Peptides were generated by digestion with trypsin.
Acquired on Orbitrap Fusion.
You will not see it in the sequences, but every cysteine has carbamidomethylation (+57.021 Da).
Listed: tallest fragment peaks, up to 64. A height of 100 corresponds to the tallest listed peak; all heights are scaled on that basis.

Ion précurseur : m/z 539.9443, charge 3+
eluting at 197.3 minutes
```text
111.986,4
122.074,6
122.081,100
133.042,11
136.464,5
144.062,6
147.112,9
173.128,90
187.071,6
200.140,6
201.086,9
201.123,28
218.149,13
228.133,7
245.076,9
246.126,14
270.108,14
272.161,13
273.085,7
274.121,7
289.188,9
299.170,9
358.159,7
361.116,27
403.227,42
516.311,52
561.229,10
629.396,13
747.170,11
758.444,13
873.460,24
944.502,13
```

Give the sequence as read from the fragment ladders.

For the precursor at m/z 539.9443 in charge state 3+, the neutral mass is 1616.811 Da.

Stepping through the y ions from the C-terminus, beginning from water plus a proton (19.018):
y1 147.112: +128.094 = K
y2 218.149: +71.037 = A
y3 289.188: +71.039 = A
y4 403.227: +114.039 = N
y5 516.311: +113.084 = L/I
y6 629.396: +113.085 = L/I
y7 758.444: +129.048 = E
y8 873.460: +115.016 = D
y9 944.502: +71.042 = A
What remains between the final y ion and the whole peptide (MH+)? 673.32 = a stretch of undetermined residues

The b-ion series, read from the N-terminus, with a start of 1.007 (one proton):
b2 201.123: +200.116 = a gap that could be L/I + S, or T + V
b3 272.161: +71.038 = A
b5 561.229: +289.068 = a gap that could be C(+57.02) + E

Between the cleavages of b 561.229 and y 944.502, by the precursor mass: 113.09 = L/I

These singly charged ions give only part of the sequence: <gap 200.116>A<gap 289.068>LADELLNAAK. Mass does not tell L from I, so L stands for either.

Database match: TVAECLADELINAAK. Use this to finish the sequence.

200.116 Da is TV, whose residues add up to 200.116.
289.068 Da is EC(+57.02), whose residues add up to 289.073.
Peptide mass: 1616.808 Da (calculated).

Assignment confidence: firm, 99%
Peaks accounted for:
147.112: y1
218.149: y2
289.188: y3
403.227: y4
516.311: y5
629.396: y6
758.444: y7
873.460: y8
944.502: y9
201.123: b2
272.161: b3
561.229: b5
200.140: y2-H2O
173.128: a2
187.071: internal AD
201.086: internal AE
228.133: internal IN
245.076: internal DE
246.126: internal CL-CO
274.121: internal CL
299.170: internal INA
358.159: internal DEL
361.116: internal AEC
133.042: C(cam) immonium